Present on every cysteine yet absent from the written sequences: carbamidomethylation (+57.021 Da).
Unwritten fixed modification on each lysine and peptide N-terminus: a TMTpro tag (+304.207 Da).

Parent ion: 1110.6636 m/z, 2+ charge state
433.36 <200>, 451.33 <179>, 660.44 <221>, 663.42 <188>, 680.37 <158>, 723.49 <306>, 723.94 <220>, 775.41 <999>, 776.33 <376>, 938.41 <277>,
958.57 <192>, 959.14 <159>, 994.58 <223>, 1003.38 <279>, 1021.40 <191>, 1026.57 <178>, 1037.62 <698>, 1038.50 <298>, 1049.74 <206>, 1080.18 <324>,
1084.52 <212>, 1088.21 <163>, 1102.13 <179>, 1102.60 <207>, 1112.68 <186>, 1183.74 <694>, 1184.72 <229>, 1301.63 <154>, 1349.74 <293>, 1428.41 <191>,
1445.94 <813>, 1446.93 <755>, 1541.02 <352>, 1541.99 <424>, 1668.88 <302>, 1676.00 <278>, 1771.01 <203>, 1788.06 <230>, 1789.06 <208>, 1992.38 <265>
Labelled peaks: b1 or y1-H2O = 433.36; y1 = 451.33; b3 = 660.44; y3-NH3 = 663.42; y3 = 680.37; y7^2 = 723.49; b4 = 775.41; b4 M+1 = 776.33; b5 = 938.41; b6 = 1037.62; b6 M+1 = 1038.50; parent-NH3^2 = 1102.60; y4 = 1112.68; y5 = 1183.74; y5 M+1 = 1184.72; y7 = 1445.94; y7 M+1 = 1446.93; b8 = 1541.02; b9 = 1668.88; y10-NH3 = 1771.01; y10 = 1788.06; y10 M+1 = 1789.06
Proposed peptide: QINDYVAKQTK
Probability: 99%
Formula: C81[13C]21H169N19[15N]6O28
Intensity explained: 66%
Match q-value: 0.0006
Residues whose order the peaks leave open: I2-N3

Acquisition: Biological source: Macaca mulatta. Conditions of this sample: run type: fraction series; material: seminal fluid; mixed conditions: pre-THC, moderate THC, heavy THC and post-discontinuation samples plus pooled reference. Protein digestion was performed with trypsin. Mass spectrometer: Orbitrap Fusion. The fragment scans are low resolution (about ±0.5 m/z).